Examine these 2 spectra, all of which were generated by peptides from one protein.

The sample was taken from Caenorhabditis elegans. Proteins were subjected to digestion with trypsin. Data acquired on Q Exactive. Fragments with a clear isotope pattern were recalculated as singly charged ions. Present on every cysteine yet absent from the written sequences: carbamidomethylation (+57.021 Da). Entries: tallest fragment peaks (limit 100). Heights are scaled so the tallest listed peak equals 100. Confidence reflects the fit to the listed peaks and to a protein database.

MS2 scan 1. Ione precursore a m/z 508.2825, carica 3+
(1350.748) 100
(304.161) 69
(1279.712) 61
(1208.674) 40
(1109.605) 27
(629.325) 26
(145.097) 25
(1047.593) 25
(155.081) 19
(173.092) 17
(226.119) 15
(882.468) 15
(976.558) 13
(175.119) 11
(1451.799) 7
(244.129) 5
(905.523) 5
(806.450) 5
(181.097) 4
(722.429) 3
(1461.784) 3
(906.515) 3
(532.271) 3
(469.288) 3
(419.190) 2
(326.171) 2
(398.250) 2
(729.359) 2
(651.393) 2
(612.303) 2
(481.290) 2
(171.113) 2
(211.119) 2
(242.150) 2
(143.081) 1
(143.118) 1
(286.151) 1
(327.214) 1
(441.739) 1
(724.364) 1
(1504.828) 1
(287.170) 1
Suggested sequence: ATAAVARPGVPLDER
Match confidence: firm
Fragment matches: 143.081 is internal-AA, 143.118 is internal-AV-CO, 145.097 is a2, 155.081 is b2-H2O, 171.113 is internal-AV, 173.092 is b2, 175.119 is y1, 226.119 is b3-H2O, 242.150 is internal-AAV, 244.129 is b3, 286.151 is y2-H2O, 304.161 is y2, 326.171 is internal-PLD, 327.214 is internal-VAR, 398.250 is internal-AVAR, 419.190 is y3, 441.739 is y8²⁺, 532.271 is y4, 612.303 is y5-NH3, 629.325 is y5, 882.468 is y8, 1109.605 is y10, 1208.674 is y11, 1279.712 is y12, 1350.748 is y13, 1451.799 is y14

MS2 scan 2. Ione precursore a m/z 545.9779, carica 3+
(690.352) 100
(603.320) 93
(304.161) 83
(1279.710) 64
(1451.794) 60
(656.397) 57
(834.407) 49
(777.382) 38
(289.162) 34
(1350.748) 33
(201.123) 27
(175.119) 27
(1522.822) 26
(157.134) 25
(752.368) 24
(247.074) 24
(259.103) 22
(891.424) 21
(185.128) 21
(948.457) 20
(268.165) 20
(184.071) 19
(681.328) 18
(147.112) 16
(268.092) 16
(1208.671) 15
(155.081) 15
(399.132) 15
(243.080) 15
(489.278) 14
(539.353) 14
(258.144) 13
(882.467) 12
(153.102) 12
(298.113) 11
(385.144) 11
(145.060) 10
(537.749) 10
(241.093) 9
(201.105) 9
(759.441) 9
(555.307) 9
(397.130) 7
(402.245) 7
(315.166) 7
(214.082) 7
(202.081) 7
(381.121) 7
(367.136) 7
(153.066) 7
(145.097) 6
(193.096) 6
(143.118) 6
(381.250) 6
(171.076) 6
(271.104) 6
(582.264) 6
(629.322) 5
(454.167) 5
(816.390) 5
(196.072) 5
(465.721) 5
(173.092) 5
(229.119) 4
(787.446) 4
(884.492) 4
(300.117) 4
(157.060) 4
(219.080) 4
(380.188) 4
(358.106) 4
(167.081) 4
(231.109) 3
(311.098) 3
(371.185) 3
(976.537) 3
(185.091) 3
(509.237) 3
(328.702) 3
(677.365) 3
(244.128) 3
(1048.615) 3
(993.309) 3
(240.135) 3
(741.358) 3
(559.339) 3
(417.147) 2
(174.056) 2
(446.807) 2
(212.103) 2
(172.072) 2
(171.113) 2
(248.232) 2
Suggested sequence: LATAAVARPGVPLDER
Match confidence: firm
Fragment matches: 157.134 is a2, 175.119 is y1, 185.128 is b2, 244.128 is internal-ATA, 268.165 is b3-H2O, 304.161 is y2, 315.166 is y5²⁺, 555.307 is y10²⁺, 629.322 is y5, 882.467 is y8, 1208.671 is y11, 1279.710 is y12, 1350.748 is y13, 1451.794 is y14, 1522.822 is y15

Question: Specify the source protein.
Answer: Propionyl-CoA carboxylase alpha chain, mitochondrial (pcca-1, Q19842).

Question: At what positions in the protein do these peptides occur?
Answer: LATAAVARPGVPLDER (16-31), ATAAVARPGVPLDER (17-31).

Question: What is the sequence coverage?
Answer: In residues: 16 of 724, or 2%.